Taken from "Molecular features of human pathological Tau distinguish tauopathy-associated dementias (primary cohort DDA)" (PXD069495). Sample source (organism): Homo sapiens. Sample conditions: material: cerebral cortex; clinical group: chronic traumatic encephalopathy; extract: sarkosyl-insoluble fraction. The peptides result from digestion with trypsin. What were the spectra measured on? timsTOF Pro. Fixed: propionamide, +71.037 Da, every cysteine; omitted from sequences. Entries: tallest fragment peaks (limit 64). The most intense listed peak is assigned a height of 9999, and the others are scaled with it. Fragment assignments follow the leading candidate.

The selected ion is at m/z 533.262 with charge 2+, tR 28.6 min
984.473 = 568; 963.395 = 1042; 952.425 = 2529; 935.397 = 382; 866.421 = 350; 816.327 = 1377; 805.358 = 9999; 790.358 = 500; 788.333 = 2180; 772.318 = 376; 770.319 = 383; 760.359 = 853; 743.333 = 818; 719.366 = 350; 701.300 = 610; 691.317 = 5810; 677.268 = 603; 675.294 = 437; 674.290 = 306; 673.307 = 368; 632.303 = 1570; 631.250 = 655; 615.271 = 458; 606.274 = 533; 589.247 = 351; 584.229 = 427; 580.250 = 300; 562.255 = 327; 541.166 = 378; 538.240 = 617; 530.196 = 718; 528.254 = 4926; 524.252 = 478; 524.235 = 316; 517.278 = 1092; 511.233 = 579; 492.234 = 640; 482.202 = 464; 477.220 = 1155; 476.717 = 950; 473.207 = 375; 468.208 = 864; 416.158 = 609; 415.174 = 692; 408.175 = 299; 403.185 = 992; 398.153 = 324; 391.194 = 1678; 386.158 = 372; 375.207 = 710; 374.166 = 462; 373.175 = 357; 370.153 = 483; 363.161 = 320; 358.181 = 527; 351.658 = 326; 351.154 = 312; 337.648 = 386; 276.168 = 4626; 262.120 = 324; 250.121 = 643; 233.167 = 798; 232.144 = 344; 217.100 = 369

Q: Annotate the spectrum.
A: 805.358 (y6), 691.317 (y5), 528.254 (y4), 276.168 (y2), 952.425 (y7), 788.333 (y6-NH3), 391.194 (y3), 403.185 (y6(2+)), 476.717 (y7(2+)), 468.208 (y7-NH3(2+)), 233.167 (a2), 375.207 (b3), 415.174 (internal-NYH), 416.158 (internal-YHD), 511.233 (y4-NH3), 358.181 (b3-NH3), 790.358 (b6), 524.252 (prec-H2O(2+)), 374.166 (y3-NH3), 337.648 (y5-NH3(2+)), 935.397 (y7-NH3), 673.307 (y5-H2O), 262.120 (internal-FN), 674.290 (y5-NH3)

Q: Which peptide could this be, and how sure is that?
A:
1) LFNYHDTR - 99%

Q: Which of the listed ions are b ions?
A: b3 and b6.

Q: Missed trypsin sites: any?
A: The peptide contains none.

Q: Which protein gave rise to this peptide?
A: Septin-11 (SEPTIN11, Q9NVA2), residues 139 to 146.

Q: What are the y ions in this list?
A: y2, y3, y4, y5, y6 and y7.